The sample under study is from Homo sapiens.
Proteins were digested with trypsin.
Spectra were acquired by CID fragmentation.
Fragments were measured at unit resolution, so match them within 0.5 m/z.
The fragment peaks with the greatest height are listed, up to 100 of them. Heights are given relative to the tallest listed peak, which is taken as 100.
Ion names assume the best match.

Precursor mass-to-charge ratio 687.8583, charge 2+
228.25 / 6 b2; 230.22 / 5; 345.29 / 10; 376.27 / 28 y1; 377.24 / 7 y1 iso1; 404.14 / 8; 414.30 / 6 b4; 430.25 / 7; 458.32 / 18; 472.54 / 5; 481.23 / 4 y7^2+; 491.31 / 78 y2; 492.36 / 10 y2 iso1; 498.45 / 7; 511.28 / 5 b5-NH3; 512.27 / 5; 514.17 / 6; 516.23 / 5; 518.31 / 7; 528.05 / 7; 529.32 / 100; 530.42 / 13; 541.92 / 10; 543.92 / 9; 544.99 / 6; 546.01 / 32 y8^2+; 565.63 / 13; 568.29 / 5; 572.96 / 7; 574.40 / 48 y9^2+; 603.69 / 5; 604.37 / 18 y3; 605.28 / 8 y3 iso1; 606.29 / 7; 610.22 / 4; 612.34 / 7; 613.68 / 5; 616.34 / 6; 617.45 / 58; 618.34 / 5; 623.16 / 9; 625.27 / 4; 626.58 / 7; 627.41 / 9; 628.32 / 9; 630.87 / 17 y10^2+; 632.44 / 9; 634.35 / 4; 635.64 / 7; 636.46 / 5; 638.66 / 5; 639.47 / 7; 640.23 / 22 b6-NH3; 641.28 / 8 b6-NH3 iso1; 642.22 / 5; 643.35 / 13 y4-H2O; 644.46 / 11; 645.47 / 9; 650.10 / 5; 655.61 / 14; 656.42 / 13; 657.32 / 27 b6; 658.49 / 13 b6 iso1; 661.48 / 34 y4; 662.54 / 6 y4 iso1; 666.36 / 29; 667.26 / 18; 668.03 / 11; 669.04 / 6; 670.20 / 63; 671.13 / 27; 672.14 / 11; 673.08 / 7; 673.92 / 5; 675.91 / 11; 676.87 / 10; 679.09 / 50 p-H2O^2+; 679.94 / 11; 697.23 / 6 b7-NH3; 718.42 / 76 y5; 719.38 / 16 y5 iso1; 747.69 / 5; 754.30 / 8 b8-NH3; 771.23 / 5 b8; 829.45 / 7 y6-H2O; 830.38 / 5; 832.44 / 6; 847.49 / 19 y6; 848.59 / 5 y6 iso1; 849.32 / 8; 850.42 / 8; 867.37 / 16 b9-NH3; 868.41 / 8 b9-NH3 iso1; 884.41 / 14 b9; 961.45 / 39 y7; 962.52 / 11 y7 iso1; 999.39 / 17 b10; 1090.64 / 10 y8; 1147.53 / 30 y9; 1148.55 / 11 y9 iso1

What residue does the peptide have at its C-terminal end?
K, lysine.

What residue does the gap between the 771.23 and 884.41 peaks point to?
Spacing 113.18 -> leucine or isoleucine (L/I), residue mass 113.08.

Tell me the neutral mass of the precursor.
By the relation M = (m/z − 1.00728) × 2, M is 1373.702 Da.

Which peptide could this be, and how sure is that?
NIGENEGGIDK(tmt)
Certainty: very strong
Alternative assignments: none found

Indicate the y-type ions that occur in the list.
y1, y2, y3, y4, y5, y6, y7, y8, y9 and y10.

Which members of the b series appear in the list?
b2, b4, b6, b8, b9 and b10.